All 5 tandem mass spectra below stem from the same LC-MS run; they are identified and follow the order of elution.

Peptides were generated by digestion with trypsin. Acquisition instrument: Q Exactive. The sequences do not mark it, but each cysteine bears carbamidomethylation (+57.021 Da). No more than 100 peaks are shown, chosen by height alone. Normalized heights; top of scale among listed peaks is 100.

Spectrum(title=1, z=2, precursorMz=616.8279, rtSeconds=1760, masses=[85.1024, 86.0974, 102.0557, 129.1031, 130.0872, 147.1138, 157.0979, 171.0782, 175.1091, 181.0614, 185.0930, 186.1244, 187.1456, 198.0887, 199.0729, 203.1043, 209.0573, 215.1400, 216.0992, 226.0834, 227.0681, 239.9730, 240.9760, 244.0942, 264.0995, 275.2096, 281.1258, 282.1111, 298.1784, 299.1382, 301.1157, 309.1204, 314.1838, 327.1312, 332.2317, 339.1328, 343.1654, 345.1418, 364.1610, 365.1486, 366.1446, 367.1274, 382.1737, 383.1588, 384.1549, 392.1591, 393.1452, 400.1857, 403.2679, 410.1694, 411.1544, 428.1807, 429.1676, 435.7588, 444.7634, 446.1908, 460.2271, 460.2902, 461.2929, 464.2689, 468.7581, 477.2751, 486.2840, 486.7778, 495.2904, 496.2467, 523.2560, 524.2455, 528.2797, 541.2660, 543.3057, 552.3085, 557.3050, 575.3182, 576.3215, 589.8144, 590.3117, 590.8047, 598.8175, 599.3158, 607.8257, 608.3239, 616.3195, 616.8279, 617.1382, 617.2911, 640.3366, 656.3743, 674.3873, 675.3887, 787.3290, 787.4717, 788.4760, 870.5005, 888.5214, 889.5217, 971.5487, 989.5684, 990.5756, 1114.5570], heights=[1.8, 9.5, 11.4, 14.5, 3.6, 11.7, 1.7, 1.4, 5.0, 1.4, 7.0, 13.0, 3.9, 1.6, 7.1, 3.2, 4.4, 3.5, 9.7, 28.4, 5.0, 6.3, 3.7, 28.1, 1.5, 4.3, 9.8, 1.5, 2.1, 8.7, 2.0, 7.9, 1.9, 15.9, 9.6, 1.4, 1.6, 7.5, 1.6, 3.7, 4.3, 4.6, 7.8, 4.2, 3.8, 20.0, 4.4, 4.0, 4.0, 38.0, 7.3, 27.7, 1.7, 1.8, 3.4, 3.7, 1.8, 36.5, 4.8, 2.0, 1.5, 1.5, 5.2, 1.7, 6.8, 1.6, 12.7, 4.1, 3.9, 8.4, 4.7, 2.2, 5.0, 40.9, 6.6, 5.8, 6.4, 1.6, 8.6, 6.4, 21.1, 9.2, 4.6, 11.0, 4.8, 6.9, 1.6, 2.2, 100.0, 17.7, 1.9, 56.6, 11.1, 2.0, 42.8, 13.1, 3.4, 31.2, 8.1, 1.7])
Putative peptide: ENTTIVDGAGKK [near certain]
Bond coverage: 11 of 11
Measured neutral mass: 1231.641 Da
Ion assignments:
86.10 immonium L/I
102.06 a1+
129.10 y1-H2O+
130.09 y1-NH3+
147.11 y1+
175.11 int(TT-CO)
185.09 int(TT-H2O)
186.12 int(GK)
187.15 int(TI-CO)
203.10 int(TT)
215.14 int(TI)
216.10 a2+
226.08 b2-H2O+
227.07 b2-NH3+
244.09 b2+
275.21 y2+
301.12 int(DGAG)
314.18 int(GAGK)
327.13 b3-H2O+
332.23 y3+
343.17 int(VDGA)
345.14 b3+
403.27 y4+
428.18 b4-H2O+
429.17 b4-NH3+
435.76 y9-H2O++
444.76 y9++
446.19 b4+
460.29 y5+
461.29 y5+ 13C
486.28 y10-H2O++
486.78 y10-NH3++
495.29 y10++
541.27 b5-H2O+
543.31 y11-H2O++
552.31 y11++
557.31 y6-H2O+
575.32 y6+
576.32 y6+ 13C
607.83 prec-H2O++
608.32 prec-H2O++ 13C
616.83 prec++
640.34 b6-H2O+
656.37 y7-H2O+
674.39 y7+
675.39 y7+ 13C
787.47 y8+
788.48 y8+ 13C
888.52 y9+
889.52 y9+ 13C
971.55 y10-H2O+
989.57 y10+
990.58 y10+ 13C

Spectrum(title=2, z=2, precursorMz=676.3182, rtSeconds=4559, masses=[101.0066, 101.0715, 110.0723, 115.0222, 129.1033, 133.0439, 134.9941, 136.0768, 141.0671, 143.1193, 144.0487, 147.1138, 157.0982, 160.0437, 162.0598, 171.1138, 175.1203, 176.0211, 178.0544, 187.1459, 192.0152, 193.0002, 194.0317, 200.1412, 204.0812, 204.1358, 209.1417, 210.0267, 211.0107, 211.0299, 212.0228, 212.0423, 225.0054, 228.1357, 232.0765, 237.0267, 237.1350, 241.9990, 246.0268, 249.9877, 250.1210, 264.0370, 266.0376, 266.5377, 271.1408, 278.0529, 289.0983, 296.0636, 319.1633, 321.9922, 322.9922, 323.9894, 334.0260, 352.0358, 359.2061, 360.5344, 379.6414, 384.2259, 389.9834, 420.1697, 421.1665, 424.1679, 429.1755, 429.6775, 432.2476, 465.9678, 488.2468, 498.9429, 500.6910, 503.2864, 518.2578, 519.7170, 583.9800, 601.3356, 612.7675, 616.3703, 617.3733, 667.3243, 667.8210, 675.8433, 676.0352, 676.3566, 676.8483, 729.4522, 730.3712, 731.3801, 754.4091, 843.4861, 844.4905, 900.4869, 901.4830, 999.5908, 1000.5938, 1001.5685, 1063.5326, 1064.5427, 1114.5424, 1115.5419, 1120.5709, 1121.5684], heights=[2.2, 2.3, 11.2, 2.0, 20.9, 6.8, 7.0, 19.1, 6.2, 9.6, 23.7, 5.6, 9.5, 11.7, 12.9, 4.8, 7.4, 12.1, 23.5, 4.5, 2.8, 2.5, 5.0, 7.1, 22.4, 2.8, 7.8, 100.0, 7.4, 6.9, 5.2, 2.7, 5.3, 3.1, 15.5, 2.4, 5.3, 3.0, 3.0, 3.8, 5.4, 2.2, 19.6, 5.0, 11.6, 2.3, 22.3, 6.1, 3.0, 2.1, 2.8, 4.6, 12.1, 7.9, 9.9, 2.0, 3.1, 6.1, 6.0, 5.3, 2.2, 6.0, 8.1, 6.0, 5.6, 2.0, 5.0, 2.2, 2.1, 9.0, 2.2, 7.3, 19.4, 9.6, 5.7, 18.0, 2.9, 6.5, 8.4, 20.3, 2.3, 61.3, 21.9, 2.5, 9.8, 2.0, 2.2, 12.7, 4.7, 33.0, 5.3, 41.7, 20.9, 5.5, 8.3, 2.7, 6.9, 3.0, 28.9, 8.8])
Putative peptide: CAGYGLELESPR [near certain]
Bond coverage: 8 of 11
Measured neutral mass: 1350.622 Da
Ion assignments:
133.04 a1+
136.08 immonium Y
175.12 y1+
204.08 a2+
232.08 b2+
289.10 b3+
359.21 y3+
488.25 y4+
601.34 y5+
667.32 prec-H2O++
667.82 prec-NH3++
730.37 y6+
731.38 y6+ 13C
900.49 y8+
901.48 y8+ 13C
1063.53 y9+
1064.54 y9+ 13C
1120.57 y10+
1121.57 y10+ 13C

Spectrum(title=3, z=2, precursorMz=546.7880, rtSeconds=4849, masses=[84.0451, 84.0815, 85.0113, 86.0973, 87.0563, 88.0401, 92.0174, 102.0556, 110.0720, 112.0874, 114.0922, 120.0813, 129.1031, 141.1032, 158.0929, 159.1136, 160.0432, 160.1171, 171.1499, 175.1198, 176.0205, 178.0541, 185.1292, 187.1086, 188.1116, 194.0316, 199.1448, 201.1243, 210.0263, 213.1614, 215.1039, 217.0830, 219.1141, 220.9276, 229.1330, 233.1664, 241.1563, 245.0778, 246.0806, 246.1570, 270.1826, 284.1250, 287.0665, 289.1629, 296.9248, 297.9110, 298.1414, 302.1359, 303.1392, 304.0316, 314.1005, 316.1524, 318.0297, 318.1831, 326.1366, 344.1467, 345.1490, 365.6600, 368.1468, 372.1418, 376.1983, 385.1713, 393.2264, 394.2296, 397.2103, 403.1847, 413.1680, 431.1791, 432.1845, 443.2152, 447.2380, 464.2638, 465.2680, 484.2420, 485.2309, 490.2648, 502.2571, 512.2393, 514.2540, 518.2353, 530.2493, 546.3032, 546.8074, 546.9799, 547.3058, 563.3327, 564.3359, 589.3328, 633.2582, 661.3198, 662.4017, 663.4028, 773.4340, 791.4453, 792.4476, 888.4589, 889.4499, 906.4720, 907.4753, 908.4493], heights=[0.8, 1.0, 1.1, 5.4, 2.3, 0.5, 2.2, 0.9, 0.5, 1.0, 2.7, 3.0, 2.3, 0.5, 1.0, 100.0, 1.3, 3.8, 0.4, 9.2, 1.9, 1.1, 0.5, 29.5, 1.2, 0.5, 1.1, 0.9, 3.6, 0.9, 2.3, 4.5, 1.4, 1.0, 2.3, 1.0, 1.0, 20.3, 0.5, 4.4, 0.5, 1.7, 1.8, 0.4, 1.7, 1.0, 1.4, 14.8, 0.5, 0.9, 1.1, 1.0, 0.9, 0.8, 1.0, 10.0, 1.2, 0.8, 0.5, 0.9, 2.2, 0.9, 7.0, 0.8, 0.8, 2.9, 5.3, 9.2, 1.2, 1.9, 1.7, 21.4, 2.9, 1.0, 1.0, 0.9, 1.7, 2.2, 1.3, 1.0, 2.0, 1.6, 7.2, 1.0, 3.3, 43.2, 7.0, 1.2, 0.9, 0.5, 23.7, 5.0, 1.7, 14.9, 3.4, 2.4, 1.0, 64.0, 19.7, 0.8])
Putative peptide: SVDEVVAFAR [near certain]
Bond coverage: 8 of 9
Measured neutral mass: 1091.561 Da
Ion assignments:
84.05 immonium E-H2O
88.04 immonium D
102.06 immonium E
112.09 immonium R-NH3
120.08 immonium F
158.09 y1-NH3+
159.11 a2+
160.12 a2+ 13C
171.15 int(VV-CO)
175.12 y1+
187.11 b2+
188.11 b2+ 13C
199.14 int(VV)
215.10 int(VD)
217.08 int(DE-CO)
219.11 int(AF)
229.13 y2-NH3+
245.08 int(DE)
246.08 int(DE) 13C
246.16 y2+
270.18 int(VVA)
284.13 b3-H2O+
302.14 b3+
303.14 b3+ 13C
318.18 int(VAF)
326.14 int(VDE-H2O)
344.15 int(VDE)
345.15 int(VDE) 13C
376.20 y3-NH3+
393.23 y3+
394.23 y3+ 13C
403.18 a4+
413.17 b4-H2O+
431.18 b4+
432.18 b4+ 13C
443.22 int(VDEV)
447.24 y4-NH3+
464.26 y4+
465.27 y4+ 13C
502.26 a5+
512.24 b5-H2O+
530.25 b5+
563.33 y5+
564.34 y5+ 13C
662.40 y6+
663.40 y6+ 13C
773.43 y7-H2O+
791.45 y7+
792.45 y7+ 13C
888.46 y8-H2O+
889.45 y8-NH3+
906.47 y8+
907.48 y8+ 13C

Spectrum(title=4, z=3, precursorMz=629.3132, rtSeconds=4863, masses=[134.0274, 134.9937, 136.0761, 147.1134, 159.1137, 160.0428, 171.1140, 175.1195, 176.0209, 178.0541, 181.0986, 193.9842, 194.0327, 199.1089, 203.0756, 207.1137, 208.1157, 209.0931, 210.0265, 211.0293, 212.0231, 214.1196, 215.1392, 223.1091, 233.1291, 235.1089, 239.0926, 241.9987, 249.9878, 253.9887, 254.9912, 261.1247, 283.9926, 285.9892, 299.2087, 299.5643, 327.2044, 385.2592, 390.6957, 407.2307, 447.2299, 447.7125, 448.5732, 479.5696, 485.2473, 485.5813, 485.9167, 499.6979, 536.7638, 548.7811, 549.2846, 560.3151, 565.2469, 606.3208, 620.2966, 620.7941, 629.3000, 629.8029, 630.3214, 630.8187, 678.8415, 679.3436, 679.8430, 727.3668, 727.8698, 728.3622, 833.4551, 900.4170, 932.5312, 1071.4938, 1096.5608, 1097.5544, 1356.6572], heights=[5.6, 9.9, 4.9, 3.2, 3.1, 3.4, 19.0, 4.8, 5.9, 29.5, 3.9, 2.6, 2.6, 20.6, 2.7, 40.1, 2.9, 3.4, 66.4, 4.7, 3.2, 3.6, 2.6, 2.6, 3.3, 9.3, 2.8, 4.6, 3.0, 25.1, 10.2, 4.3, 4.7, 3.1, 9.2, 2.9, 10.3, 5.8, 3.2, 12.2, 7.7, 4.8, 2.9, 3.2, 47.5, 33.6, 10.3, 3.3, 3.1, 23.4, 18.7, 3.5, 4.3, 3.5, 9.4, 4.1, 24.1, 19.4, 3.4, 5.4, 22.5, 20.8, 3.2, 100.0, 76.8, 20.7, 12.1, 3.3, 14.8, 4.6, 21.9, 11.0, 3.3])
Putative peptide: SFPTPPYPSTHNLGTNR [very likely]
Bond coverage: 7 of 16
Measured neutral mass: 1884.918 Da
Ion assignments:
136.08 immonium Y
175.12 y1+
207.11 a2+
208.12 a2+ 13C
235.11 b2+
447.23 y4+
548.78 y10++
549.28 y10++ 13C
560.32 y5+
678.84 y12++
679.34 y12++ 13C
679.84 y12++ 13C2
727.37 y13++
727.87 y13++ 13C
1096.56 y10+
1097.55 y10+ 13C
1356.66 y12+
Likely interfering peptide: GVGLVNIAQPYK (2+, m/z 629.86): y1+ 147.11, b3+ 214.12, b4+ 327.20, y3+ 407.23, y7+ 833.46, y8+ 932.53

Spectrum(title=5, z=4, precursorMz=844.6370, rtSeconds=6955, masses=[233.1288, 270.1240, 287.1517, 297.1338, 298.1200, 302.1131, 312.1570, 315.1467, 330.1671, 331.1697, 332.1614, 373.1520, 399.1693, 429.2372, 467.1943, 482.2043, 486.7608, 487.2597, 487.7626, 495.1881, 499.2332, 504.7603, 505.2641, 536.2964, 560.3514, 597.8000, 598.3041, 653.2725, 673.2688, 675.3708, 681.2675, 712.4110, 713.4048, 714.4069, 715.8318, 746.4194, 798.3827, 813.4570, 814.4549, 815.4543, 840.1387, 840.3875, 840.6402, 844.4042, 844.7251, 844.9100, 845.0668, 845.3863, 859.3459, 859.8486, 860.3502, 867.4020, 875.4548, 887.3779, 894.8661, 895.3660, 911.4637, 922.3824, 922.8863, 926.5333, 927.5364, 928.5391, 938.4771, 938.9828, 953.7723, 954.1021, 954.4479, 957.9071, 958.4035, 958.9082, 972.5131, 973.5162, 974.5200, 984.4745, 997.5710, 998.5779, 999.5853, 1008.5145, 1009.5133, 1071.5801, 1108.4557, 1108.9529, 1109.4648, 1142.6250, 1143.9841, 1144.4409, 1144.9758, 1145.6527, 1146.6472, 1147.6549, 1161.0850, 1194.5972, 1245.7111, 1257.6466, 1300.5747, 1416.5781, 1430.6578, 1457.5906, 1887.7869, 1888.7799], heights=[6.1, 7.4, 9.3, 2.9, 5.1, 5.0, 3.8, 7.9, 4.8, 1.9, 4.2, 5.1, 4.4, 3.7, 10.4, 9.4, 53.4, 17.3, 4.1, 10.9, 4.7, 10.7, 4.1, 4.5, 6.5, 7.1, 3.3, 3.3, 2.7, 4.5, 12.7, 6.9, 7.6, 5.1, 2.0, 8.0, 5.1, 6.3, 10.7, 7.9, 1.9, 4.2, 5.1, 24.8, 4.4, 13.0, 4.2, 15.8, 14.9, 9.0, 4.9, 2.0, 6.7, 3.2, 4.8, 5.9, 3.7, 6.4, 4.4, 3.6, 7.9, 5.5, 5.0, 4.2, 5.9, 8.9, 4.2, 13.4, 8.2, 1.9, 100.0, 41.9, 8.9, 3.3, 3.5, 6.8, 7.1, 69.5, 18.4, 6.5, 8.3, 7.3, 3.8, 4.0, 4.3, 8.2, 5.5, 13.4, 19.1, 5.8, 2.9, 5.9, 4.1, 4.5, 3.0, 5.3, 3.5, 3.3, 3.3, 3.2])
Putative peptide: QWTTPYAATEEMHDEAAWDAVPEADKVSAR [very likely]
Bond coverage: 10 of 29
Measured neutral mass: 3374.519 Da
Ion assignments:
287.15 a2+
297.13 b2-H2O+
298.12 b2-NH3+
302.11 int(WD)
315.15 b2+
332.16 int(PYA)
373.15 int(AWD)
399.17 b3-NH3+
429.24 y8-H2O++
486.76 y9++
487.26 y9++ 13C
487.76 y9++ 13C2
499.23 b4-H2O+
536.30 y10++
560.35 y5+
675.37 y6+
746.42 y7+
840.14 prec-H2O++++
840.39 prec-NH3++++
840.64 prec-NH3++++ 13C
875.45 y8+
922.38 b16-H2O++
922.89 b16-H2O++ 13C
953.77 y26+++
954.10 y26+++ 13C
957.91 b17-H2O++
958.40 b17-H2O++ 13C
958.91 b17-H2O++ 13C2
972.51 y9+
973.52 y9+ 13C
974.52 y9+ 13C2
1071.58 y10+
1108.46 b19-H2O++
1108.95 b19-H2O++ 13C
1142.63 y11+
1143.98 b20-H2O++
1257.65 y12+